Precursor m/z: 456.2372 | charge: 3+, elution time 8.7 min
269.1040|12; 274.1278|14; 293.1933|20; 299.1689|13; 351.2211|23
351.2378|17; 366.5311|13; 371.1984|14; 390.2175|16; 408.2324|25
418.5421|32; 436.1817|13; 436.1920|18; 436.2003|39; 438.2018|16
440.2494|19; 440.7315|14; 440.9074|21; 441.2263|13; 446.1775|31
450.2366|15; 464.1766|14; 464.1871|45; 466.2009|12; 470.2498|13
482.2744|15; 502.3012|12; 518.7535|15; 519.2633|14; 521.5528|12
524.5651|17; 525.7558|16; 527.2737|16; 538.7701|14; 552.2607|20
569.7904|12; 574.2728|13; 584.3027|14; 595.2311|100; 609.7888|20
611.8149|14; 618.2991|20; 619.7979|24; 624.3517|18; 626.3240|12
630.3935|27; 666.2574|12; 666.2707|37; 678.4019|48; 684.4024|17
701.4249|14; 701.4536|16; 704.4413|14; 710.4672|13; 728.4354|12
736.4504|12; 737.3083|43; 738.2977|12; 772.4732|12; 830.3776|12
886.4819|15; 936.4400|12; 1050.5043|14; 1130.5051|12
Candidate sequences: {"[Gln->pyro-Glu]-QAGSHMAAKGKANL": "firm, 99%"}
Molecular formula: C57H95N19O18S; Monoisotopic mass: 1365.6823 Da; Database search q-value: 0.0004; Source protein: Catalase (Cat, P24270); Species: Mus musculus; Order not fixed by the main ion series: Q1-H5, G10-K11, A12-N13
Fragment matches: y7++ = 351.2211, a5+ = 436.1920, b5-H2O+ = 446.1775, precursor-H2O+++ = 450.2366, b5+ = 464.1871, y5+ = 502.3012, b11++ = 525.7558, y12-NH3++ = 584.3027, b6+ = 595.2311, b13-NH3++ = 609.7888, b13++ = 618.2991, y6+ = 630.3935, b7+ = 666.2707, y7-NH3+ = 684.4024, y7+ = 701.4249, b8+ = 737.3083, y8+ = 772.4732, y9-NH3+ = 886.4819, b11+ = 1050.5043

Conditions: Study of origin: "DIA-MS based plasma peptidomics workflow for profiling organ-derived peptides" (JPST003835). The sample comes from Mus musculus. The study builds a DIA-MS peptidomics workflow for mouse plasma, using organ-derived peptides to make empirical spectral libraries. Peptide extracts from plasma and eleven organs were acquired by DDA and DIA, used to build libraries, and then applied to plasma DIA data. Sample conditions: material: liver; extract: endogenous peptide extract. Peptides analyzed as is, no protease digest. The spectra were recorded on timsTOF HT.